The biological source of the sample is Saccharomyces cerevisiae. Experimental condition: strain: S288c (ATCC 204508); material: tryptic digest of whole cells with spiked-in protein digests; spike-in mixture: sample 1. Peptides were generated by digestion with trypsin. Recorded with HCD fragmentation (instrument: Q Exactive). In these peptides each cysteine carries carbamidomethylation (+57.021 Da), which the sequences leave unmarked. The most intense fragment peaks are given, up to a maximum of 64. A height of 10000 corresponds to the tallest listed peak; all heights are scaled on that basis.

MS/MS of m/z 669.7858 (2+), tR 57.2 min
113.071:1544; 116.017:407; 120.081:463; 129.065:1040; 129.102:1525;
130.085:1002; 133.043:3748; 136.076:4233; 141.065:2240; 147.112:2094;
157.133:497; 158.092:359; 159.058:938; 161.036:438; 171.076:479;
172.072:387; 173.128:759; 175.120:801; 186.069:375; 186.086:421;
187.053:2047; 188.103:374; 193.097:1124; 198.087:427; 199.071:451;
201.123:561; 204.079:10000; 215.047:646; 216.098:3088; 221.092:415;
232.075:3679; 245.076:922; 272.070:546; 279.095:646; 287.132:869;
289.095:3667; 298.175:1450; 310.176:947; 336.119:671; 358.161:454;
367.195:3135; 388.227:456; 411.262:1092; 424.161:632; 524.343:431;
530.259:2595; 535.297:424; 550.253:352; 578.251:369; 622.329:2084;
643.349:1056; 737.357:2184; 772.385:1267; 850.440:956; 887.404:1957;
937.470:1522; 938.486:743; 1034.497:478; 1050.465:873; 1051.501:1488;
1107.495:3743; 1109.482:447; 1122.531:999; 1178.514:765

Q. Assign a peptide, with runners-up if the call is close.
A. CAGYDELYGYK (0.99)

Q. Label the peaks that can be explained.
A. 129.07 [internal AG] | 129.10 [y1-H2O] | 130.09 [y1-NH3] | 133.04 [a1] | 136.08 [Imm-Y] | 147.11 [y1] | 193.10 [internal GY-CO] | 204.08 [a2] | 221.09 [internal GY] | 232.08 [b2] | 245.08 [internal DE] | 279.10 [internal YD] | 289.10 [b3] | 310.18 [y2] | 336.12 [internal GYD] | 358.16 [internal DEL] | 367.20 [y3] | 530.26 [y4] | 643.35 [y5] | 772.39 [y6] | 887.40 [y7] | 1050.47 [y8] | 1107.50 [y9] | 1178.51 [y10]

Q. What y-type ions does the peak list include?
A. y1, y2, y3, y4, y5, y6, y7, y8, y9 and y10.

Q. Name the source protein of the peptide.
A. Phosphatidylinositol transfer protein SFH5 (SFH5, P47008), residues 27 to 37.

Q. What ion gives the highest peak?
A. That peak, m/z 204.079, is a2: the first 2 residues (CA), charge 1+, minus CO.